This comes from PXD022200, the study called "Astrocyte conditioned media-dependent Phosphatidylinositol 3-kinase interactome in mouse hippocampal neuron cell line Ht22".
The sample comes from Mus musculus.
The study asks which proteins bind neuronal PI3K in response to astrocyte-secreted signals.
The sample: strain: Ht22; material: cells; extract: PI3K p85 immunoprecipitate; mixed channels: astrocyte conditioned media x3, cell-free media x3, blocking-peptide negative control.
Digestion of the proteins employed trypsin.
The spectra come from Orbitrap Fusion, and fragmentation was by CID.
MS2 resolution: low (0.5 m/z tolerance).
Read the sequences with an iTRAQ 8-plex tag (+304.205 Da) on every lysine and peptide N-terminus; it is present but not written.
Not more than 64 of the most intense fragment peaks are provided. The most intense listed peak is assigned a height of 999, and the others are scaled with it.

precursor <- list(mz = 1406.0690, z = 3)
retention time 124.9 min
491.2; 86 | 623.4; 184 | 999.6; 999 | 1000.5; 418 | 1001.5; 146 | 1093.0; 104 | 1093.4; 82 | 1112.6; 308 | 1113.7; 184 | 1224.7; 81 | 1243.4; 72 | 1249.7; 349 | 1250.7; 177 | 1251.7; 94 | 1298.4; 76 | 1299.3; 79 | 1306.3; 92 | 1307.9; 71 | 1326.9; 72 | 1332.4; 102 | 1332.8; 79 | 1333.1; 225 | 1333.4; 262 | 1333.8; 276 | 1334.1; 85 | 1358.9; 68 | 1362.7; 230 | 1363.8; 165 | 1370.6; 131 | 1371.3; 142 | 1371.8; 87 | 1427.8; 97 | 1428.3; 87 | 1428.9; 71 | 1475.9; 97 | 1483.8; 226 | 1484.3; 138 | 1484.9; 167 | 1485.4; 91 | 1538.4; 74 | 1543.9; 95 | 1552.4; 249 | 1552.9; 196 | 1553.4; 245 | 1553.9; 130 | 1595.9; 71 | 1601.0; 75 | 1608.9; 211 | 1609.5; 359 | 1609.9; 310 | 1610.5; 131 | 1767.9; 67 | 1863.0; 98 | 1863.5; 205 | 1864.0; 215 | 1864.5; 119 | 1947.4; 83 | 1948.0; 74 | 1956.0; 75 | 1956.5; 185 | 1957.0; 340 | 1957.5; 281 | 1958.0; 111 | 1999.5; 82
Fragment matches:
999.6 y8
1112.6 y9
1249.7 y10
1362.7 y11
1475.9 y12
1767.9 y14
1243.4 y20^2
1864.0 y25^2
491.2 b2
1371.3 b15^2
1427.8 b16^2
1484.3 b17^2
1552.9 b18^2
1609.5 b19^2
1957.5 b25^2
1543.9 b18-H2O^2
1000.5 y8 13C
1113.7 y9 13C
1250.7 y10 13C
1363.8 y11 13C
Candidate peptides:
1. ADNKFN(+0.98)KEQQNAFYEILHLPNLNEEQR, speculative
2. ADNKFNKEQQ(+0.98)NAFYEILHLPNLNEEQR, speculative
3. ADNKFNKEQ(+0.98)QNAFYEILHLPNLNEEQR, speculative
4. ADNKFNKEQQN(+0.98)AFYEILHLPNLNEEQR, speculative
These differ only in where the modification sits.
Measured neutral mass: 4215.185 Da